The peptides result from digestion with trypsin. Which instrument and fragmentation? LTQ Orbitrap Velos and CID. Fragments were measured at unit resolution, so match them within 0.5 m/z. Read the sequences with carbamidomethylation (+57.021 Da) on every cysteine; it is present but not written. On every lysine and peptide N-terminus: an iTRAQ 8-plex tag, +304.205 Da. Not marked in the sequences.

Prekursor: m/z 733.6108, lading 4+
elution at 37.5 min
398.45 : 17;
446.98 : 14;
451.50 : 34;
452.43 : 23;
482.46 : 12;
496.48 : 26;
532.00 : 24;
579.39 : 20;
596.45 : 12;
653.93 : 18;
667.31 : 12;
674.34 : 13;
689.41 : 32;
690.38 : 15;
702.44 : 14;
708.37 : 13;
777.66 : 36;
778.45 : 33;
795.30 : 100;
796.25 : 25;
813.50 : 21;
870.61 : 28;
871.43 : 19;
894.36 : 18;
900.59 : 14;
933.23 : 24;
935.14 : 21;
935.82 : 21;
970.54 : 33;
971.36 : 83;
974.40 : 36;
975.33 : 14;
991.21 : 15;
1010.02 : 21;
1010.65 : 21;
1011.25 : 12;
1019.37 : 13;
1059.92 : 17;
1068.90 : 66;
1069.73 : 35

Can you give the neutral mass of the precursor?
2930.414 Da, i.e. (m/z − 1.00728) × 4.

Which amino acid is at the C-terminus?
K, lysine.

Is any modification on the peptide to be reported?
Yes. Reportable: oxidation on M1.

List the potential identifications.
M[Oxidation]SQQPVAEDAGTECAAAVSEQK
Assignment confidence: 99%

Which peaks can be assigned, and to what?
795.30 y(4) or b(4); 971.36 y(16)++; 1068.90 y(18)++ or b(18)++; 777.66 y(12)++; 974.40 b(6)-NH3; 451.50 y(1); 689.41 b(10)++; 1010.65 b(17)-H2O++; 813.50 y(13)++; 935.82 y(15)++; 579.39 y(2); 894.36 y(5); 1059.92 b(18)-H2O++ or y(18)-H2O++; 398.45 y(4)++ or b(4)++; 975.33 b(6)-NH3 iso1; 708.37 y(3); 667.31 b(3)

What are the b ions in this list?
b3 and b10.